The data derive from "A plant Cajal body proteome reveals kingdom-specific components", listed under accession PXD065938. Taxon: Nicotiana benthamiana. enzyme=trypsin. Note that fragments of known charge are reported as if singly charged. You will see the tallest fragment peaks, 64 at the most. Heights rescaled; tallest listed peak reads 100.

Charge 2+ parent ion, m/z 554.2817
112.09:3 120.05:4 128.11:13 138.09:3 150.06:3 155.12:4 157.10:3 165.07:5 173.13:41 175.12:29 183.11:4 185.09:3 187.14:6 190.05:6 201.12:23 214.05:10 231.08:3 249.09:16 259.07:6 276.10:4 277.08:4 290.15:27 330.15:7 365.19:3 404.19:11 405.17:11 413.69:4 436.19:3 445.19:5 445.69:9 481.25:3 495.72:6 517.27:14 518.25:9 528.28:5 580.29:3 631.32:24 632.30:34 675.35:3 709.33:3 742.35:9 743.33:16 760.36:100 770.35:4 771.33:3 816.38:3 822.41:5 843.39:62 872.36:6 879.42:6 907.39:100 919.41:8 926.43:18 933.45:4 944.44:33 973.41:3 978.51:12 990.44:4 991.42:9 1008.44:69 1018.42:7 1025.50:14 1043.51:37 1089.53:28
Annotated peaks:
ion	m/z
y1	175.12
y4	580.29
y5	709.33
y6	822.41
y7	978.51
b4	528.28
b7	933.45
y7-NH3++	481.25
imm. R-NH3	112.09
Best match: ERIEQYNR (confidence 90%)
Monoisotopic mass: 1106.5469 Da
Mass error: +1.8 ppm
Matched intensity: 7%
Backbone bonds with an ion: 5 of 7
Measured neutral mass: 1106.549 Da
Order taken from the database: Q5-N7